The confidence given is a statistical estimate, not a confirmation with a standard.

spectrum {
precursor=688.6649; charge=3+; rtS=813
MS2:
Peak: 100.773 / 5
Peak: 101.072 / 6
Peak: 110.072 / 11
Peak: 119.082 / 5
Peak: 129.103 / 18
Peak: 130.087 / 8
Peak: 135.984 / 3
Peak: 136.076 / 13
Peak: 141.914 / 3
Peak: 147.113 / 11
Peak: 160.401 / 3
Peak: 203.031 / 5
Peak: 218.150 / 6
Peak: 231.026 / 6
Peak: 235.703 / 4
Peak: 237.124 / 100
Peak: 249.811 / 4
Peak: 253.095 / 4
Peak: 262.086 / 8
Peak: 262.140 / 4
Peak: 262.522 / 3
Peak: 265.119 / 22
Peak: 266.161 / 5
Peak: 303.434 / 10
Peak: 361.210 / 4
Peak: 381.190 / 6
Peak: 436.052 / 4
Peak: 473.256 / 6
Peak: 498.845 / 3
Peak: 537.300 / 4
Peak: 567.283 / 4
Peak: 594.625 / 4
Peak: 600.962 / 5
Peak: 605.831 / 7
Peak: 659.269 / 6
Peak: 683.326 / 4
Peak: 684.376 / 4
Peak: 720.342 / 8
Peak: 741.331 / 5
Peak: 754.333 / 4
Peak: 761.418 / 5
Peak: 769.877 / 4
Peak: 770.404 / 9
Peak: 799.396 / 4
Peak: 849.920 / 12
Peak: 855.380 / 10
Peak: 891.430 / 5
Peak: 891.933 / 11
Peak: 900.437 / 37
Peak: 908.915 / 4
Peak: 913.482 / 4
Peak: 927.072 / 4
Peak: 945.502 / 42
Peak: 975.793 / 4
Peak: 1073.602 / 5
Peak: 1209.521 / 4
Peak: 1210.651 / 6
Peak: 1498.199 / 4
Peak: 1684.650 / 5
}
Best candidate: TYTC(+57.02)NVDHKPSNTK(+57.02)VDK
Reliability: likely, 70%
Also possible: something else, unlikely, 30%
Peak annotations: y1 147.11; y2 262.14; y3 361.21; y6 761.42; y8 945.50; y8++ 473.26; y9 1073.60; y9++ 537.30; y10 1210.65; y10++ 605.83; y14++ 849.92; y15++ 900.44; b2 265.12; y1-H2O 129.10; y1-NH3 130.09; y15-H2O++ 891.43; y15-NH3++ 891.93; a2 237.12; int. DH 253.10; int. TC(+57.02) 262.09; int. HK 266.16; int. DHK 381.19; immonium H 110.07; immonium Y 136.08

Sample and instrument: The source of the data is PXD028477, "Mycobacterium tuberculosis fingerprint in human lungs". Species in the dataset: Homo sapiens and Mycobacterium tuberculosis H37Rv. Sample details: material: exhaled breath condensate; extract: total protein, trypsin digest. The sample was digested using trypsin. Instrument for these spectra: Q Exactive HF-X.